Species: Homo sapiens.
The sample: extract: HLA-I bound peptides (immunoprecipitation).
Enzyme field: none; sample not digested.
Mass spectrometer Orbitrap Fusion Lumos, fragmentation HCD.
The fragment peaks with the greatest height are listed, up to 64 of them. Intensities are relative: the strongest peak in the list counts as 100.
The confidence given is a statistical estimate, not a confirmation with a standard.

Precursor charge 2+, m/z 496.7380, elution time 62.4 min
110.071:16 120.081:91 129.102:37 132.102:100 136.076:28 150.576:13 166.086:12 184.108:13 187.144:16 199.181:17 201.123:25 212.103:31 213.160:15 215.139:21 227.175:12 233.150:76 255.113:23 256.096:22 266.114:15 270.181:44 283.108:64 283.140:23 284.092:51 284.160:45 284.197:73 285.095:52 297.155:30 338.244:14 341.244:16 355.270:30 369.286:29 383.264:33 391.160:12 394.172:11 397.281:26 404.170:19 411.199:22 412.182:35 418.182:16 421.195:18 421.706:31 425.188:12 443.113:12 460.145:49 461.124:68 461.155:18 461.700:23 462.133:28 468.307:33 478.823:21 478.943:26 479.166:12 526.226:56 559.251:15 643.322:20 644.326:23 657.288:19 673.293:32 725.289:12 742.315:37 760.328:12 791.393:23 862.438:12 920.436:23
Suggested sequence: NPAQDFSTL
Conf.: very strong, 99%
Modified residues: none
Chemical formula: C43H65N11O16
Calculated monoisotopic mass: 991.4611 Da
Share of listed intensity explained: 34%
From protein: Mediator of RNA polymerase II transcription subunit 1 (MED1, Q15648)
Protein positions: 652-660
Neutral mass: 991.461 Da
Annotation: y1 132.102, F immonium 120.081, y2 233.150, b5 526.226, b7-18 742.315, PAQD internal 412.182, b6 673.293, b2 212.103, PAQ internal 297.155, b3 283.140, b4 411.199, y2-18 215.139, b3-17 266.114, PAQDF internal 559.251, a2 184.108, QDF internal 391.160, b7 760.328, b4-17 394.172